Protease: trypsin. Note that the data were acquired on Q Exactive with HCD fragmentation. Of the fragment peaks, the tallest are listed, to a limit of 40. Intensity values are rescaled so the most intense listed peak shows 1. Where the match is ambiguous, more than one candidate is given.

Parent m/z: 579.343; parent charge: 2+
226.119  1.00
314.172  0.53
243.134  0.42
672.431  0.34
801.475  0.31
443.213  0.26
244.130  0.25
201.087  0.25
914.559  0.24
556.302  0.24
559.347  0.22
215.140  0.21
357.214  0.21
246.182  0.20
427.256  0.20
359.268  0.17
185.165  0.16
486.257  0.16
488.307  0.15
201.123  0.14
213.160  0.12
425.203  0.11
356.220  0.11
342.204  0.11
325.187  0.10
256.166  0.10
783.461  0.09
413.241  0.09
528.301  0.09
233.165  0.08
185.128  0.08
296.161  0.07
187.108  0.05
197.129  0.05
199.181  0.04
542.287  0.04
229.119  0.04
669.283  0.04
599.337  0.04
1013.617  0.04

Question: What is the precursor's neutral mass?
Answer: The expression (m/z − 1.00728) × 2 evaluates to 1156.671 Da.

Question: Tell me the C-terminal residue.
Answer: Lysine, symbol K.

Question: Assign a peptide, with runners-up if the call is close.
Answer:
* ELVSGLAEVIK - 99%

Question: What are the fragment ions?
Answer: 359.268: y3 | 488.307: y4 | 559.347: y5 | 672.431: y6 | 243.134: b2 | 342.204: b3 | 486.257: b5 | 599.337: b6 | 356.220: y7-18^2 | 215.140: a2 | 226.119: int(VSG-18) | 244.130: int(VSG) | 296.161: int(LAE-18) | 314.172: int(LAE) | 357.214: int(LVSG) | 413.241: int(LAEV)

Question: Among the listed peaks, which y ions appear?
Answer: y3, y4, y5 and y6.